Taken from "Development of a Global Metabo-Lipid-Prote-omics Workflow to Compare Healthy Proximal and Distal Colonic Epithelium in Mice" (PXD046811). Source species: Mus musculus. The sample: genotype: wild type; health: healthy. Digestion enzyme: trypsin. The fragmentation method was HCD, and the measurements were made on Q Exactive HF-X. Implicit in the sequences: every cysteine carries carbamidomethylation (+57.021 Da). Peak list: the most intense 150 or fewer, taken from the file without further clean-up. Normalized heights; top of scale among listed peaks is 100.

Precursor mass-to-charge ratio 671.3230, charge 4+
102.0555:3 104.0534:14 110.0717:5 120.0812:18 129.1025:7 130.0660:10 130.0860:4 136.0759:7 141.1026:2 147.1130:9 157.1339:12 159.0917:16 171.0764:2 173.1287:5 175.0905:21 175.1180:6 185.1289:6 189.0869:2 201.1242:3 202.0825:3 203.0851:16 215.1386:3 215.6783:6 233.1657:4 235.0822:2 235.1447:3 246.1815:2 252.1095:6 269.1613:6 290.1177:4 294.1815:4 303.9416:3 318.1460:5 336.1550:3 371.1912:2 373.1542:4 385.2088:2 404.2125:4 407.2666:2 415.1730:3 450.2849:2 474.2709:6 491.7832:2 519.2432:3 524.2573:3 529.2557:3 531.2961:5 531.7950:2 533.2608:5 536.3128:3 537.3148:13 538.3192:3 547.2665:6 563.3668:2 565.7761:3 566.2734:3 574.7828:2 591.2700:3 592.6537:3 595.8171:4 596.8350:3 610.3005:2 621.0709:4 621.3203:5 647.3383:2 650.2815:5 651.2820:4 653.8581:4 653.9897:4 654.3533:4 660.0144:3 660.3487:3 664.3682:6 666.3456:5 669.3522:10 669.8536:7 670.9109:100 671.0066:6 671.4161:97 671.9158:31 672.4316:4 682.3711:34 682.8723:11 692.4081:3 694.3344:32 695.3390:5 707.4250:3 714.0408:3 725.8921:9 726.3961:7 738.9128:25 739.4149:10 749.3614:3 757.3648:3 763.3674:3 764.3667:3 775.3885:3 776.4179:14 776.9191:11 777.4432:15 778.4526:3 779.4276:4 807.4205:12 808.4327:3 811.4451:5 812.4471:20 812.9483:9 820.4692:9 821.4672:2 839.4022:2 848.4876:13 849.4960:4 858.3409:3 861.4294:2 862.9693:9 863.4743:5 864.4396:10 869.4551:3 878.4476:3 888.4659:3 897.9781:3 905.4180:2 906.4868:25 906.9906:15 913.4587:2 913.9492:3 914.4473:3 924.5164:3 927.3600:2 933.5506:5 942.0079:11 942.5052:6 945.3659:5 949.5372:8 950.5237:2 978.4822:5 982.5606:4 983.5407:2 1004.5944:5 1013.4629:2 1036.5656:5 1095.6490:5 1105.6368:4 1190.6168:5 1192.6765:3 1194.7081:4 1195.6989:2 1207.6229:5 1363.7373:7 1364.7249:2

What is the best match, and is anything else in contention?
NHYVDDNSWTLFEHLSHIGLER (99%)

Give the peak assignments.
imm(F) at 120.08, imm(W) at 159.09, y13++ at 776.42, y13++ M+1 at 776.92, y11++ at 669.35, y12++ at 725.89, imm(Y) at 136.08, y12++ M+1 at 726.40, y11++ M+1 at 669.85, y1 at 175.12, b2 at 252.11, y4 at 474.27, y10 at 1190.62, imm(H) at 110.07, y7 at 811.45, y9++ at 531.30, b8 at 945.37, y5++ at 294.18, y10++ at 595.82, y8 at 924.52, y14++ at 869.46, b3 at 415.17, imm(E) at 102.06, b7 at 858.34, y9++ M+1 at 531.80, b8-H2O at 927.36, b2-NH3 at 235.08
Likely interfering peptide: EKVGEVTYVELLMDAEGK, 3+, precursor 670.68. Ions: y1 at 147.11, y4 at 404.21, y5 at 519.24, y6 at 650.28, y7 at 763.37